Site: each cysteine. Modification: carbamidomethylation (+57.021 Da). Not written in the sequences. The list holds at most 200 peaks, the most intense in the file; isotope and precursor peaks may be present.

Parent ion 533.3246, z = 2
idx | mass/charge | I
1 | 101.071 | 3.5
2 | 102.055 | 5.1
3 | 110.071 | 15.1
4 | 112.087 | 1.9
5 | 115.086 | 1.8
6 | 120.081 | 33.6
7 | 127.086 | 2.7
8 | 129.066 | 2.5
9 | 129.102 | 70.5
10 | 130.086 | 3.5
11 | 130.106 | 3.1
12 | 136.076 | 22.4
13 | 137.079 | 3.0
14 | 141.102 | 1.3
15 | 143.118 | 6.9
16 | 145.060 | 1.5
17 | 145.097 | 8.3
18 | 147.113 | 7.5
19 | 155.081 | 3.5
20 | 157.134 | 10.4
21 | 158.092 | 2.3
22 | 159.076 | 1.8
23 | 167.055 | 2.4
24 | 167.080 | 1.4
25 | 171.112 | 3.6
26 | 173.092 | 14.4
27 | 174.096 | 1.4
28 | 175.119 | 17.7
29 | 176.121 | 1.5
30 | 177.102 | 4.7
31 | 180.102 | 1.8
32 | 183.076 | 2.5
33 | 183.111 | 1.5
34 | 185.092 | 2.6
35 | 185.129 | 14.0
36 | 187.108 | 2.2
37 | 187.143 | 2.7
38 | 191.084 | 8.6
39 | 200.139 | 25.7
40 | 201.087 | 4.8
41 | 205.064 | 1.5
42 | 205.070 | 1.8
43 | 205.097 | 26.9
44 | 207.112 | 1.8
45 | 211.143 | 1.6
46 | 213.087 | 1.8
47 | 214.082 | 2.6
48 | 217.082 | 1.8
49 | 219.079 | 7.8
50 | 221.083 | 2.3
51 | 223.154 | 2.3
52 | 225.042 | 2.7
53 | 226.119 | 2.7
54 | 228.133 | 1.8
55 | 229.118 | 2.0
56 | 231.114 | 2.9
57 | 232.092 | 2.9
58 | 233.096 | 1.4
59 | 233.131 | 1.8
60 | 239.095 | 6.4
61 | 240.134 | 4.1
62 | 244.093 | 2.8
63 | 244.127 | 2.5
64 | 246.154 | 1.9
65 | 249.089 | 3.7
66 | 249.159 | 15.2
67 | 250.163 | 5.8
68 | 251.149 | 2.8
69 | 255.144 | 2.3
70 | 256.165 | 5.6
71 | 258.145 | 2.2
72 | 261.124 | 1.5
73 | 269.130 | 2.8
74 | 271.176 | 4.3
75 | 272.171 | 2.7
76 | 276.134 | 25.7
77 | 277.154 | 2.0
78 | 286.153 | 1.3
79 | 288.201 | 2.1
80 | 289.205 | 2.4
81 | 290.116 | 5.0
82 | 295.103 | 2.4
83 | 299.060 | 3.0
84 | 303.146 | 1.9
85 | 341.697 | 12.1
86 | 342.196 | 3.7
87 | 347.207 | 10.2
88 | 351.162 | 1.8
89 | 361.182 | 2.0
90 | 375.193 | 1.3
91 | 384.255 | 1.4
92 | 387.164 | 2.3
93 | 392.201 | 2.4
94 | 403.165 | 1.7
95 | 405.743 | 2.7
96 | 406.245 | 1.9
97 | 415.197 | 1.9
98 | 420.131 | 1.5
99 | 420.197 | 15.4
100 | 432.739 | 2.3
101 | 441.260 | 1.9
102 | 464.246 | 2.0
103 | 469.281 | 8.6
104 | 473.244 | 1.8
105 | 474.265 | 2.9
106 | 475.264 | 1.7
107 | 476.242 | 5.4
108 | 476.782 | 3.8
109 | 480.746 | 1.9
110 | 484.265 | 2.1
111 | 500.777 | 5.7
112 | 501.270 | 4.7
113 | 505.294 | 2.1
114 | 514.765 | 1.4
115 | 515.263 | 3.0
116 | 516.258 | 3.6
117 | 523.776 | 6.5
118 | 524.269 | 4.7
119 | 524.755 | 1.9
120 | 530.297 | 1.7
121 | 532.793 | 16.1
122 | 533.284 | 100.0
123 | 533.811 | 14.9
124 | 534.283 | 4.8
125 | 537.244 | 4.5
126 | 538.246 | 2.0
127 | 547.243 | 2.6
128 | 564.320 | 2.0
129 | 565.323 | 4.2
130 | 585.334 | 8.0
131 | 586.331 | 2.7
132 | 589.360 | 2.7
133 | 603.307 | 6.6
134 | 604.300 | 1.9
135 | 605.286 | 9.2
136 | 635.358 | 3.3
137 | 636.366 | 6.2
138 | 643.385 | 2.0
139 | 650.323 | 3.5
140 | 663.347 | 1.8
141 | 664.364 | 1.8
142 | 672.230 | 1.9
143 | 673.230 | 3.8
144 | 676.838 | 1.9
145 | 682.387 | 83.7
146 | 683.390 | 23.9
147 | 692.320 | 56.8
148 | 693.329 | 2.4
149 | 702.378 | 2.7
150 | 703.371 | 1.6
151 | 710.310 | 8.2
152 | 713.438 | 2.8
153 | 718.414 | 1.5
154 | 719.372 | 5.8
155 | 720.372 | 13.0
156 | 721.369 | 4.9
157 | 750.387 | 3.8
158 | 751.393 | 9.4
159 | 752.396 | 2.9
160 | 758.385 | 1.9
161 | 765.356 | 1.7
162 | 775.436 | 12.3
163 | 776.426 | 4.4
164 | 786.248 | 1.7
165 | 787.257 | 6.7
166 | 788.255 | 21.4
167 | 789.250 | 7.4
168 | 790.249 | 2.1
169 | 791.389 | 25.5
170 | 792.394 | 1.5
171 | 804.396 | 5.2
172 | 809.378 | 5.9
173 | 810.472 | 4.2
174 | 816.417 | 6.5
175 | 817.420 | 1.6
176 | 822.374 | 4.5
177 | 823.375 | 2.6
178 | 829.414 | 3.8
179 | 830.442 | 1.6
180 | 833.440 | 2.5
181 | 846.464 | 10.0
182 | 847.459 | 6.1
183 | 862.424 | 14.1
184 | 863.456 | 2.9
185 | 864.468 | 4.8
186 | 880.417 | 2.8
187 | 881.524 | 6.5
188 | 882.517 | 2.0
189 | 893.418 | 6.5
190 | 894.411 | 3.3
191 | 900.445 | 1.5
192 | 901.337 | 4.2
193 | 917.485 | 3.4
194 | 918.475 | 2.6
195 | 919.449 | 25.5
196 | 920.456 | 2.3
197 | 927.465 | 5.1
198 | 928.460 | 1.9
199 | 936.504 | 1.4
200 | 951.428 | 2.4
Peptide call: LAAKPPEALR - high, 99%
Mods: none | Chemical formula: C48H84N14O13 | Error: +0.4 ppm | Bond coverage: 7 of 9 | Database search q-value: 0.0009 | Neutral mass: 1064.635 Da
Peak labels: 102.055 is imm E; 112.087 is imm R-NH3; 157.134 is a2; 158.092 is y1-NH3; 175.119 is y1; 176.121 is y1 13C; 185.129 is b2; 256.165 is b3; 271.176 is y2-NH3; 288.201 is y2; 341.697 is y6++; 342.196 is y6++ 13C; 384.255 is b4; 405.743 is y7++; 406.245 is y7++ 13C; 441.260 is y8++; 476.782 is y9++; 585.334 is y5; 682.387 is y6; 683.390 is y6 13C; 810.472 is y7; 881.524 is y8
Further peaks fit a co-eluting peptide: FGAVSEETAR, charge 2, m/z 533.76; its peaks: 205.097 is b2; 246.154 is y2; 276.134 is b3; 476.242 is y4; 605.286 is y5; 692.320 is y6; 791.389 is y7; 862.424 is y8; 919.449 is y9

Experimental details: The proteins underwent trypsin digestion. For these measurements the instrument was Orbitrap Exploris 480 and fragmentation was done by HCD.